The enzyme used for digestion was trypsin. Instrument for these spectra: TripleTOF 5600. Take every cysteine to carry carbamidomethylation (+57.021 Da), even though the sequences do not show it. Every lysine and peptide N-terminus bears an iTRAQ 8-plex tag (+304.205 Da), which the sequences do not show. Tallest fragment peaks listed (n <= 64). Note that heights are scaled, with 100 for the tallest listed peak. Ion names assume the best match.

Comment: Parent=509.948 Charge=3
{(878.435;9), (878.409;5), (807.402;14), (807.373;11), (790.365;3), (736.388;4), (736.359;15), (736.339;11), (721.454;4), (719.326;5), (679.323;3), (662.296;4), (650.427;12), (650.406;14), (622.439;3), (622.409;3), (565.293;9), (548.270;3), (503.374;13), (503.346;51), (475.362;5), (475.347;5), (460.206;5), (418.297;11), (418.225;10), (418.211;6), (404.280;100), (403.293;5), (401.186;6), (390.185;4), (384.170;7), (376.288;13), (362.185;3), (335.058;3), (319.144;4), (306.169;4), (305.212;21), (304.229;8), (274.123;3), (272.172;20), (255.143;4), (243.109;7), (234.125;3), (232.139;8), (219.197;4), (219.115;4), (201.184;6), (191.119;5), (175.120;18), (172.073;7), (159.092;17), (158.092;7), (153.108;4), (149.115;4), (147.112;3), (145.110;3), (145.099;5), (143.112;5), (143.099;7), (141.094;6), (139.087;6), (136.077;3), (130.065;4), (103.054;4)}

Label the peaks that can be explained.
158.092 y1-NH3 | 159.092 imm. W | 172.073 internal GN | 175.120 y1 | 191.119 internal FA-CO | 219.115 internal FA | 232.139 y2 | 243.109 internal AGN | 305.212 cleaved tag | 319.144 internal GNF | 376.288 a1 | 401.186 y3-NH3 | 404.280 b1 | 418.225 y3 | 475.362 a2 | 503.346 b2 | 548.270 y4-NH3 | 565.293 y4 | 622.439 a3 | 650.427 b3 | 662.296 y5-NH3 | 679.323 y5 | 719.326 y6-NH3 | 721.454 b4 | 736.359 y6 | 790.365 y7-NH3 | 807.402 y7 | 878.435 y8

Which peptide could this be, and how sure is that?
VVFAAGNFWGR [99%]

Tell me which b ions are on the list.
b1, b2, b3 and b4.

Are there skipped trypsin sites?
No.

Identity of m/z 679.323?
The ion y5 gives the peak at m/z 679.323; it corresponds to the last 5 residues (NFWGR), charge 1+.

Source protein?
Ornithine aminotransferase (OAT, A0ABI7WPD1), residues 170 to 180.